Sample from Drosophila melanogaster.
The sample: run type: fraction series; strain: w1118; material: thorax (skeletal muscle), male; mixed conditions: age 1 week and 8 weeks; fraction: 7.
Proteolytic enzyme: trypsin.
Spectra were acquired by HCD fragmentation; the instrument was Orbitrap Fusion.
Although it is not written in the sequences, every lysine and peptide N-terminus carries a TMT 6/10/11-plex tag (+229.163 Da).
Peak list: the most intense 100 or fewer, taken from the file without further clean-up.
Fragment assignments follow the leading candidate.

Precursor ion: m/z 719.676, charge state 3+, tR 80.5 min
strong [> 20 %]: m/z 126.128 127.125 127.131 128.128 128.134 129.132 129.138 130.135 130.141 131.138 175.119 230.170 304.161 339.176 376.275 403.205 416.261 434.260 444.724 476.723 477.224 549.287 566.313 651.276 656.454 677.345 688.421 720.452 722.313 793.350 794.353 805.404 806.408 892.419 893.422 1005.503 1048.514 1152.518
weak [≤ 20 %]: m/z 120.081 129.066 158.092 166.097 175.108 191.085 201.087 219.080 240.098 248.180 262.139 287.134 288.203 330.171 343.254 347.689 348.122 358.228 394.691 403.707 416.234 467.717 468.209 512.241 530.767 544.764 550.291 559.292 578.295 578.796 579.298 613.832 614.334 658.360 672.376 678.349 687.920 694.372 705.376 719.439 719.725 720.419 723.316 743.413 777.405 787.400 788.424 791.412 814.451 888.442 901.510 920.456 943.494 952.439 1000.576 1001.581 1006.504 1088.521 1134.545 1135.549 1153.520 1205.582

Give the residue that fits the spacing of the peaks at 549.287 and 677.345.
gap=128.058; residue=glutamine (Q); residue mass=128.059

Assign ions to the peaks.
793.350,y7
549.287,b3
805.404,b5
230.170,whole tag
677.345,b4
892.419,y8
175.119,y1
130.141,tag reporter
129.138,tag reporter
722.313,y6
1005.503,y9
129.132,tag reporter
127.131,tag reporter
130.135,tag reporter
131.138,tag reporter
128.134,tag reporter
128.128,tag reporter
126.128,tag reporter
127.125,tag reporter
651.276,y5
304.161,y2
434.260,b2
794.353,y7 isotope
1152.518,b8
893.422,y8 isotope
806.408,b5 isotope
1006.504,y9 isotope
1134.545,y10
201.087,AE internal
550.291,b3 isotope
952.439,b6
1205.582,y11
219.080,M[Oxidation]A internal
348.122,M[Oxidation]AE internal
678.349,b4 isotope
777.405,a5
1153.520,b8 isotope
1088.521,b8-CH4SO
158.092,y1-NH3
723.316,y6 isotope
787.400,b5-H2O
888.442,b6-CH4SO
120.081,imm F
191.085,M[Oxidation]A-CO internal
287.134,y2-NH3
1135.549,y10 isotope

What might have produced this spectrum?
GFDQQM[Oxidation]AELVAASMEER
Assignment confidence: 99%
Also possible: none close

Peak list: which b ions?
b2, b3, b4, b5, b6 and b8.

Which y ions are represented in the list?
y1, y2, y5, y6, y7, y8, y9, y10 and y11.

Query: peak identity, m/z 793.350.
m/z 793.350 represents y7, namely the last 7 residues (AASMEER), charge 1+.

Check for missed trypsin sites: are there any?
Zero missed sites.